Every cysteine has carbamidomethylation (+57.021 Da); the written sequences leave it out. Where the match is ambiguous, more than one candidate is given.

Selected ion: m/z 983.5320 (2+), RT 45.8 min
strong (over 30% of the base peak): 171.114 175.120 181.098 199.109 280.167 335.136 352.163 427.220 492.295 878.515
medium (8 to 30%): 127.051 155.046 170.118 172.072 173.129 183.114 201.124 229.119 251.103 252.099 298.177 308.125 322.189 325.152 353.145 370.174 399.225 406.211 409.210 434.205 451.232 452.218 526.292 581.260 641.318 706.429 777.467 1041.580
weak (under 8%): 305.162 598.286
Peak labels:
* 155.046 = b2-NH3
* 171.114 = int(GL)
* 172.072 = b2
* 173.129 = int(TV-CO)
* 175.120 = y1
* 181.098 = int(PT-H2O)
* 183.114 = int(TV-H2O)
* 199.109 = int(PT)
* 201.124 = int(TV)
* 229.119 = int(VE)
* 252.099 = b3-NH3
* 280.167 = int(PTV-H2O)
* 298.177 = int(PTV)
* 305.162 = y2-NH3
* 322.189 = y2
* 352.163 = b4-H2O
* 353.145 = b4-NH3
* 370.174 = b4
* 427.220 = int(PTVE)
* 451.232 = b5-H2O
* 452.218 = b5-NH3
* 492.295 = y4
* 526.292 = int(PTVEV)
* 581.260 = b6-NH3
* 598.286 = b6
* 641.318 = int(PTVEVD)
* 706.429 = y5
* 777.467 = y6
* 878.515 = y7
* 1041.580 = y8
Peptide call: GNPTVEVDLYTAK[+86.0368]GLFR (0.90)
Chemical formula: C89H140N22O28; Calculated mass: 1965.0207 Da; Error: +14.6 ppm; Matched intensity: 85%; Bond coverage: 10 of 16; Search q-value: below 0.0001; Precursor neutral mass: 1965.049 Da; Order not fixed by the main ion series: G1-N2, P3-T4, V5-E6, V7-L9, G14-L15

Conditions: Source organism: Mus musculus. Protease: trypsin. Peptides were fragmented with HCD and the spectra were recorded on Q Exactive Plus.